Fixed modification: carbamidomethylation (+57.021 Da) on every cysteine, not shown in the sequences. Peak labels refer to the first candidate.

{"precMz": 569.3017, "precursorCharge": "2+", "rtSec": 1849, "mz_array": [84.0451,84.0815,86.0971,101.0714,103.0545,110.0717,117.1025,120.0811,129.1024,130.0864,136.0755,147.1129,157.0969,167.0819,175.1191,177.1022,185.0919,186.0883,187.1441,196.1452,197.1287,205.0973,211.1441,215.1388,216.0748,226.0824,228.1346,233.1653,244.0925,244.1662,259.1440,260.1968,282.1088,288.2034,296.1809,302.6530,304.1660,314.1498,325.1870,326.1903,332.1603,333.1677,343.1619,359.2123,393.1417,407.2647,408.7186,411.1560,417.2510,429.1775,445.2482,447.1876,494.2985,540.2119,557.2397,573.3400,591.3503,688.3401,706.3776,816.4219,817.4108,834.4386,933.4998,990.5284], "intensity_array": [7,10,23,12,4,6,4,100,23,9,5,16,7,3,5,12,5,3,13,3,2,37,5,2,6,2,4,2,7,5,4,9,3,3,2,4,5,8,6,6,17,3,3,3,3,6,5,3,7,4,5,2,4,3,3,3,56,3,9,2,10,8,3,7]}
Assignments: 147.1129 y1 +K | 260.1968 y2 +I | 407.2647 y3 +F | 494.2985 y4 +S | 591.3503 y5 +P | 296.1809 y5++ | 706.3776 y6 +D | 834.4386 y7 +Q | 933.4998 y8 +V | 990.5284 y9 +G | 205.0973 b2 +FG | 304.1660 b3 +V | 129.1024 y1-H2O | 130.0864 y1-NH3 | 573.3400 y5-H2O | 816.4219 y7-H2O | 817.4108 y7-NH3 | 408.7186 y7-H2O++ | 177.1022 a2 | 157.0969 internal GV | 167.0819 internal PS-H2O | 185.0919 internal PS | 228.1346 internal VQ | 244.0925 internal QD | 314.1498 internal PSF-H2O | 332.1603 internal PSF | 343.1619 internal VQD | 445.2482 internal PSFI | 447.1876 internal DPSF | 84.0451 Imm-Q-NH3 | 84.0815 Imm-K-NH3 | 86.0971 Imm-L/I | 101.0714 Imm-Q | 120.0811 Imm-F
Possible peptides:
1. FGVQDPSFIK, 0.99
Formula: C54H80N12O15
Intensity explained: 78%
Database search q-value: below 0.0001
Organism: Echinococcus multilocularis
Measured neutral mass: 1136.589 Da
Residues whose order the peaks leave open: none

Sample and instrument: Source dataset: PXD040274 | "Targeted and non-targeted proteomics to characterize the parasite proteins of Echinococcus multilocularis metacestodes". The sample analysed here came from Echinococcus multilocularis. Sample conditions: material: metacestode vesicle tissue; method: nanoLC C18, Q Exactive, data-dependent label-free. Digestion of the proteins employed trypsin. Fragment ions were generated by HCD.